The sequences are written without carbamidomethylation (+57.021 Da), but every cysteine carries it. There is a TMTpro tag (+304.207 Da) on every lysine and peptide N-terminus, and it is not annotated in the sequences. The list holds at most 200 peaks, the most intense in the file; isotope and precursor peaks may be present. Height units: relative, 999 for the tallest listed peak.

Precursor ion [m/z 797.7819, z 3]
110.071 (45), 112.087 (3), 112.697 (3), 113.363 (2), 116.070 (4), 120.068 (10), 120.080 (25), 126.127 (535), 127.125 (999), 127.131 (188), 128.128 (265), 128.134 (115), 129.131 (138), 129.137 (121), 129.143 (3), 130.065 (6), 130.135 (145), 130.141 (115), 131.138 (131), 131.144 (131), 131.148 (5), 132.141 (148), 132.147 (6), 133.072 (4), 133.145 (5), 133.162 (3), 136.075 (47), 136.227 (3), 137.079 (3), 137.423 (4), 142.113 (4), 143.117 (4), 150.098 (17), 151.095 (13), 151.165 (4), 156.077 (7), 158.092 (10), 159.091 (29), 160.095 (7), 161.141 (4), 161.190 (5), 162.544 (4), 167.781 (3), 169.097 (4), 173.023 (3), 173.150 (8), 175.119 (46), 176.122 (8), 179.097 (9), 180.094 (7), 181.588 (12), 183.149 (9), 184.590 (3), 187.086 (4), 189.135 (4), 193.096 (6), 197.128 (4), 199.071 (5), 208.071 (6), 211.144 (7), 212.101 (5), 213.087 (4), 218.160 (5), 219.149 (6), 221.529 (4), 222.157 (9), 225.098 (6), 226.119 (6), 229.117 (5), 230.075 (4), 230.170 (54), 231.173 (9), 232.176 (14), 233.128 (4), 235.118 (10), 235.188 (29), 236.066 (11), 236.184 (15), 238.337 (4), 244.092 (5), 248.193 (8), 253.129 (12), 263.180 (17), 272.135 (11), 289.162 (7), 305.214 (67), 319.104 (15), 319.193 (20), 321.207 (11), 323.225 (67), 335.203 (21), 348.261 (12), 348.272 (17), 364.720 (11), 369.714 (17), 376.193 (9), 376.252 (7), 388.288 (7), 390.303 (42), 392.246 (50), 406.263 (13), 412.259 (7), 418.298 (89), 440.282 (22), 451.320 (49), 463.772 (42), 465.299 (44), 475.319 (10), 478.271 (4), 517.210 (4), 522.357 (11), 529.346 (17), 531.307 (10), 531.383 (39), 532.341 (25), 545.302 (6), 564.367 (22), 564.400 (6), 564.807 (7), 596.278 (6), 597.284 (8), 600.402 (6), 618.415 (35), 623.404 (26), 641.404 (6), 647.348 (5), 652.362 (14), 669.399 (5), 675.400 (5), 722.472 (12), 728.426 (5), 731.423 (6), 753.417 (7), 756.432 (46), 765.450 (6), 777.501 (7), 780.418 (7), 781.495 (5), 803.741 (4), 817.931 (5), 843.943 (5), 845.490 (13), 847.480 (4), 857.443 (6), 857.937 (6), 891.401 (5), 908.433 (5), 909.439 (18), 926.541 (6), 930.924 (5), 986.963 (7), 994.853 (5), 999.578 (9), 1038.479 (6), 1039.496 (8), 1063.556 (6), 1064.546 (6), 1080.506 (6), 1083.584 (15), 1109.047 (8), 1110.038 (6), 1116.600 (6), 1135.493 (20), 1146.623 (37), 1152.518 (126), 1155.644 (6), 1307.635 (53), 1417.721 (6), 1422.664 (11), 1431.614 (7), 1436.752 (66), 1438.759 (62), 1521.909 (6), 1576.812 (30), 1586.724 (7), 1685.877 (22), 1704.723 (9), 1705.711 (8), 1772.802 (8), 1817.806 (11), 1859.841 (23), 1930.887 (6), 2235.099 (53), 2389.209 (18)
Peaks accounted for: 451.320 [y1+ +K]; 522.357 [y2+ +A]; 623.404 [y3+ +T]; 722.472 [y4+ +V]; 999.578 [y6+ +NY]; 475.319 [b2+ +VA]; 532.341 [b3+ +G]; 669.399 [b4+ +H]; 335.203 [b4++]; 756.432 [b5+ +S]; 926.541 [b7+ +LG]; 463.772 [b7++]; 545.302 [b8++ +Y]; 1146.623 [b9+ +G]; 647.348 [b10++ +F]; 369.714 [b5-H2O++]; 564.807 [b9-H2O++]; 641.404 [a4+]; 110.071 [imm. H]; 120.080 [imm. F]; 136.075 [imm. Y]; 305.214 [whole tag]; 126.127 [tag reporter]; 127.125 [tag reporter]; 127.131 [tag reporter]; 128.128 [tag reporter]; 128.134 [tag reporter]; 129.131 [tag reporter]; 129.137 [tag reporter]; 129.143 [tag reporter]; 130.135 [tag reporter]; 130.141 [tag reporter]; 131.138 [tag reporter]; 131.144 [tag reporter]; 131.148 [tag reporter]; 132.141 [tag reporter]; 132.147 [tag reporter]; 133.145 [tag reporter]; 137.079 [imm. Y M+1]
Potential peptides:
1. VAGHSLGYGFVNYVTAK, probability 0.99
Mods: only the fixed ones
Formula: C99[13C]14H173N23[15N]4O29
Monoisotopic mass: 2390.3244 Da
Error: -0.2 ppm
Matched intensity: 65%
Bonds covered: 13 of 16
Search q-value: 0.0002
From protein: ELAV-like protein 1 (Elavl1, P70372)
Position in protein: 56-72
Organism: Mus musculus
Neutral mass: 2390.324 Da
Stretches of unproven order: V1-A2, L6-G7, N12-Y13

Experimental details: This sample is of Mus musculus origin. Sample details: material: chondrocytes; extract: total protein (unenriched); fraction: 07. The peptides come from proteins digested with trypsin. Instrument: Orbitrap Fusion Lumos.